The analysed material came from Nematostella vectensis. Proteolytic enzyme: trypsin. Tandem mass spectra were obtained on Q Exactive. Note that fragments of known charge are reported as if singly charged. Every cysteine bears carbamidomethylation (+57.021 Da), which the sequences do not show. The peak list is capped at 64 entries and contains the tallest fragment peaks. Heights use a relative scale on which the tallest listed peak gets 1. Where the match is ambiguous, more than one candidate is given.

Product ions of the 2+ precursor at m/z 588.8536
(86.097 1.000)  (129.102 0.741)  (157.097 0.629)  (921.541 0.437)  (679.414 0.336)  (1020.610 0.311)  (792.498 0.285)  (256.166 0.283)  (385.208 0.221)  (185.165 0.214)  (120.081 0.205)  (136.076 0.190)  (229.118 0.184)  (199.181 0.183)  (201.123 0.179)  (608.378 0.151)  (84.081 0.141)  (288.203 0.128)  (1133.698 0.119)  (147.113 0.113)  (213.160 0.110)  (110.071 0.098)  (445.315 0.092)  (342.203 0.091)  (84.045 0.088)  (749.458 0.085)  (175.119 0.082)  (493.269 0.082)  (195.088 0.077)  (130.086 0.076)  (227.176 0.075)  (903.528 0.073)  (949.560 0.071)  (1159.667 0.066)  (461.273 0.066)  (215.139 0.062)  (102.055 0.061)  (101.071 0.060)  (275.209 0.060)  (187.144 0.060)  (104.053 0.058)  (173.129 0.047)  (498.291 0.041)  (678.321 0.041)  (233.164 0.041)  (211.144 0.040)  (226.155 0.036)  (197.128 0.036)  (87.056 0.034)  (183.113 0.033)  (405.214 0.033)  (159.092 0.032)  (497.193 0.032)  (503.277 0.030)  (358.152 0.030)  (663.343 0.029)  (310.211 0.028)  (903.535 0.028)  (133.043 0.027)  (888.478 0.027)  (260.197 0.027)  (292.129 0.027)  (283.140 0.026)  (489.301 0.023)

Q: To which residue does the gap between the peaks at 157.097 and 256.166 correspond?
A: Spacing 99.069 -> valine (V), residue mass 99.068.

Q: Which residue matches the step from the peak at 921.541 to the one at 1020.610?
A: The two peaks differ by 99.069; this matches valine (V), residue mass 99.068.

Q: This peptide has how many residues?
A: The peptide is 10 residues long.

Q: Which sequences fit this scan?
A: [+43.0058]-LVEIAYGLKK (highly likely, 85%)

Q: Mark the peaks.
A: 86.097 -> immonium L/I, 129.102 -> a1, 157.097 -> b1, 921.541 -> y8, 679.414 -> y6, 1020.610 -> y9, 792.498 -> y7, 256.166 -> b2, 385.208 -> b3, 136.076 -> immonium Y, 229.118 -> internal VE, 201.123 -> internal VE-CO, 608.378 -> y5, 84.081 -> immonium K-NH3, 147.113 -> y1, 445.315 -> y4, 342.203 -> internal VEI, 84.045 -> immonium E-H2O, 130.086 -> y1-NH3, 903.528 -> y8-H2O, 461.273 -> y8^2, 102.055 -> immonium E, 275.209 -> y2, 498.291 -> b4, 405.214 -> internal IAYG, 292.129 -> internal AYG

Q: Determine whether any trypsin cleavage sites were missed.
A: 1 altogether: after K9.

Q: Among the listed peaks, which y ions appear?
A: y1, y2, y4, y5, y6, y7, y8 and y9.

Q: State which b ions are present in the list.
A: b1, b2, b3 and b4.

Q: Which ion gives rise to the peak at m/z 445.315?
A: Ion: y4. m/z: 445.315. Corresponds to the last 4 residues (GLKK), charge 1+.